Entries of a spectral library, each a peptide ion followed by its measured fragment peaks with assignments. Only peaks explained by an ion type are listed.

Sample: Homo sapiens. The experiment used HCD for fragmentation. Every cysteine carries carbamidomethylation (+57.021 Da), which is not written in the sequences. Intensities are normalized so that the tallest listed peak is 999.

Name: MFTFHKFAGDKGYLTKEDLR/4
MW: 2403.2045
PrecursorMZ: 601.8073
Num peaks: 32
102.0551 63 imm. E
104.0527 532 imm. M
110.0711 300 imm. H
120.0804 455 imm. F
136.0750 176 imm. Y
175.1182 194 y1
221.1272 114 int FT-CO
244.0918 98 int AGD
249.1218 58 int FT
251.1201 635 a2
266.1602 115 int HK
279.1150 140 b2
285.1339 99 int FH
288.2015 999 y2
386.1802 95 int TFH
403.2307 68 y3
514.2736 71 int TFHK
532.2694 135 y4
547.7957 55 y9++
611.8402 81 y10++
626.6613 98 y16+++
660.3636 143 y5
675.6912 53 y17+++
697.8688 69 y12++
709.3696 123 y18+++
733.3798 112 y13++
758.3919 132 y19+++
761.4125 215 y6
806.9171 210 y14++
870.9619 125 y15++
874.4979 119 y7
1094.5770 81 y9
P(correct): 99%

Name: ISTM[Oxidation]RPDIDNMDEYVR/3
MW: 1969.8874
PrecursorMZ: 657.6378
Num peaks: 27
136.0757 503 imm. Y
173.1284 397 a2
175.1191 407 y1
183.1128 71 b2-H2O
201.1235 256 b2
213.0867 77 int PD
230.0765 83 int DN
245.0764 76 int DE
257.1602 71 y2-NH3
274.1875 86 y2
437.2502 273 y3
548.2798 84 y4-H2O
566.2932 619 y4
681.3200 665 y5
753.3842 70 b7-CH4SO
761.8448 75 y12++
812.3597 256 y6
817.3867 152 b7
853.8947 460 y14-CH4SO++
885.8922 118 y14++
886.3959 145 y14++ iso1
897.4094 999 y15-CH4SO++
926.4048 351 y7
929.4083 276 y15++
1041.4270 208 y8
1154.5171 202 y9
1366.5948 172 y11
P(correct): 99%

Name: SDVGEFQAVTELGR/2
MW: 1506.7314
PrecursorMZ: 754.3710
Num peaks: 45
120.0807 109 imm. F
157.0969 56 int VG
175.0713 59 a2
175.1187 64 y1
187.0711 109 int GE
203.0660 190 b2
232.1399 175 y2
259.1083 30 int EF-H2O
274.1380 45 a3
276.1338 126 int FQ
277.1163 43 int EF
284.1238 44 b3-H2O
286.1390 136 int VGE
302.1337 137 b3
328.1961 31 y3-NH3
334.1390 105 int GEF
341.1447 61 b4-H2O
345.2238 222 y3
347.1716 35 int FQA
359.1554 118 b4
428.2391 26 y8-H2O++
433.2088 42 int VGEF
460.2029 74 a5
462.1992 34 int GEFQ
470.1879 112 b5-H2O
474.2666 149 y4
488.1981 185 b5
575.3138 664 y5
607.2730 34 a6
617.2532 56 b6-H2O
635.2665 72 b6
653.3398 40 y12++
674.3820 548 y6
745.4193 953 y7
763.3253 31 b7
816.3483 27 b8-H2O
834.3629 54 b8
855.4673 65 y8-H2O
856.4505 160 y8-NH3
873.4768 786 y8
1020.5453 999 y9
1149.5885 218 y10
1188.6036 30 y11-H2O
1189.5828 52 y11-NH3
1206.6100 731 y11
P(correct): 99%

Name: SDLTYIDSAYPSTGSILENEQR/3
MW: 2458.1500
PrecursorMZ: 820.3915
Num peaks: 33
136.0757 843 imm. Y
175.1190 374 y1
185.0921 138 int PS
187.1447 123 int LT-CO
203.0667 187 b2
215.1395 106 int LT
229.1184 101 int DL
265.1187 116 y4-NH3++
286.1520 98 y2-NH3
298.1410 113 b3-H2O
303.1776 246 y2
316.1498 312 b3
392.1827 128 int YID
399.1869 356 b4-H2O
417.1975 190 b4
437.1665 123 int DSAY
493.2289 107 int DLTY
543.2753 108 int PSTGSI
546.2637 465 y4
552.2652 118 a5
562.2492 186 b5-H2O
580.2581 157 b5
665.8336 206 y12++
675.3038 677 y5
788.3902 999 y6
901.4664 192 y7
948.4267 124 b9-H2O
988.4960 184 y8
1045.5245 402 y9
1146.5626 232 y10
1233.6074 381 y11
1313.6310 167 y12-NH3
1330.6549 607 y12
P(correct): 99%

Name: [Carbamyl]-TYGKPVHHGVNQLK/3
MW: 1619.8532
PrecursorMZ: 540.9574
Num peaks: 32
129.1022 999 y1-H2O
130.0863 201 y1-NH3
136.0757 688 imm. Y
145.0608 147 b1
147.1129 264 y1
186.1237 407 int GK
243.1086 111 int NQ
260.1968 139 y2
275.1252 68 int HH
290.1136 119 b2-H2O
334.1873 168 int PVH
349.1868 101 int YGK
398.2269 398 y7++
466.7559 244 y8++
471.2468 97 int PVHH
492.9410 61 y13+++
502.2986 106 y4
516.2925 63 y9++
564.8169 664 y10++
601.3667 60 y5
617.3112 77 b11++
627.3361 57 int PVHHGV
628.8645 63 y11++
657.3746 304 y12++
658.3879 463 y6
738.9073 67 y13++
739.4087 106 y13++ iso1
795.4466 401 y7
809.3898 73 b7-NH3
826.4215 68 b7
932.5068 166 y8
1128.6281 179 y10
P(correct): 99%

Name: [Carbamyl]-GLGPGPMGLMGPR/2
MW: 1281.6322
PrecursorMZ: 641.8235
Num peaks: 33
127.0862 264 int GP-CO
143.1178 110 int LG-CO
155.0813 228 int GP
171.1128 116 int LG
175.1182 145 y1
186.1237 89 a2
201.1055 93 int PM-CO
212.1023 148 int GPG
214.1180 305 b2
229.1003 72 int PM
271.1396 255 b3
272.1711 45 y2
286.1214 43 int GPM
312.1664 63 y3-NH3
325.1866 54 int LGPG
329.1923 218 y3
383.1738 47 int PGPM
407.2027 111 b5-H2O
429.7188 391 y8++
440.1947 62 int PGPMG
458.2296 96 y9++
460.2315 169 y4
506.7553 307 y10++
535.2651 116 y11++
553.2765 52 int PGPMGL
573.3158 122 y5
630.3378 671 y6
632.8141 64 precursor-H2O++
761.3775 389 y7
858.4302 798 y8
915.4509 999 y9
1012.5032 662 y10
1069.5206 293 y11
P(correct): 99%